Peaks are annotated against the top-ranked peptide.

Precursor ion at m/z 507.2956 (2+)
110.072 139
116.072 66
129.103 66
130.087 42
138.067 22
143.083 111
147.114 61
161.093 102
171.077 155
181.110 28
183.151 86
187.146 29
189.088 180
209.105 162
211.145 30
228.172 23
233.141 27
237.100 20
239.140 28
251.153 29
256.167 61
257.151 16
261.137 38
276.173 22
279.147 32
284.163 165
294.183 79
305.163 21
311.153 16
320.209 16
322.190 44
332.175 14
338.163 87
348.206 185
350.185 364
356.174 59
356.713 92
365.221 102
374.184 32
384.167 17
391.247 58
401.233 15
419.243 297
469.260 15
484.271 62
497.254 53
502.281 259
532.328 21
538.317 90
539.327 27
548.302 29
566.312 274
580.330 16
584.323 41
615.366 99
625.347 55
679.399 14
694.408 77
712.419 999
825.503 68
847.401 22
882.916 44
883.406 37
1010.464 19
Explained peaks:
* 147.114 = y1 +K
* 294.183 = y2 +F
* 365.221 = y3 +A
* 502.281 = y4 +H
* 615.366 = y5 +L
* 712.419 = y6 +P
* 356.713 = y6^2
* 825.503 = y7 +I
* 189.088 = b2 +ST
* 129.103 = y1-H2O
* 130.087 = y1-NH3
* 276.173 = y2-H2O
* 484.271 = y4-H2O
* 171.077 = b2-H2O
* 284.163 = b3-H2O
* 161.093 = a2
* 181.110 = int(HA-CO)
* 183.151 = int(IP-CO)
* 209.105 = int(HA)
* 211.145 = int(IP)
* 251.153 = int(LH)
* 322.190 = int(LHA)
* 348.206 = int(PLH)
* 356.174 = int(HAF)
* 419.243 = int(PLHA)
* 469.260 = int(LHAF)
* 566.312 = int(PLHAF)
* 110.072 = imm(H)
Best match: STIPLHAFK
Estimated confidence: very high, 99%
Chemical formula: C48H76N12O12
Explained intensity: 70%
Backbone bonds with an ion: 7 of 8
Protein: Leucine-rich repeat transmembrane protein FLRT1 (FLRT1, Q9NZU1)
Position in protein: 211-219
Protein's organism: Homo sapiens

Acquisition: The origin of the sample is Homo sapiens. Peptide fragmentation: HCD.